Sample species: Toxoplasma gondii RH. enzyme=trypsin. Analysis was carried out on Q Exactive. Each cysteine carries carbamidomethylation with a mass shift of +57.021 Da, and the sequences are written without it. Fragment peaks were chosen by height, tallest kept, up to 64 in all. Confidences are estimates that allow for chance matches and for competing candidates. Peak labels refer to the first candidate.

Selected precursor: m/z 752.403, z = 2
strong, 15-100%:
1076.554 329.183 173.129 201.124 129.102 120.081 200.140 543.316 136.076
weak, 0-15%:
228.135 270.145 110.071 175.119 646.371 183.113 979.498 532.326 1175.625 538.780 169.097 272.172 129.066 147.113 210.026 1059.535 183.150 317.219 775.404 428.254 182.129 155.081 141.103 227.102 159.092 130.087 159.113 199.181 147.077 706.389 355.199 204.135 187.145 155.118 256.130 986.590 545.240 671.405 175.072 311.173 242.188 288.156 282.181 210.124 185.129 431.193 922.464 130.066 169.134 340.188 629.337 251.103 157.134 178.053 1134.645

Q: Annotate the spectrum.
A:
m/z 175.12: y1 +R
m/z 532.33: y4 +PFL
m/z 646.37: y5 +N
m/z 775.40: y6 +E
m/z 979.50: y8 +GF
m/z 1076.55: y9 +P
m/z 538.78: y9++
m/z 1175.63: y10 +V
m/z 201.12: b2 +TV
m/z 329.18: b3 +Q
m/z 428.25: b4 +V
m/z 629.34: y5-NH3
m/z 1059.54: y9-NH3
m/z 183.11: b2-H2O
m/z 311.17: b3-H2O
m/z 173.13: a2
m/z 155.08: PG internal
m/z 200.14: VQ-CO internal
m/z 228.14: VQ internal
m/z 431.19: PGFE internal
m/z 545.24: PGFEN internal
m/z 120.08: F immonium

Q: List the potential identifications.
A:
1. TVQVPGFENPFLR [near certain]

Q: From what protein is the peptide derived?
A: Fumarate hydratase (TGVEG_267330, V5BD96), residues 259 to 271 (shared; other genes: 1).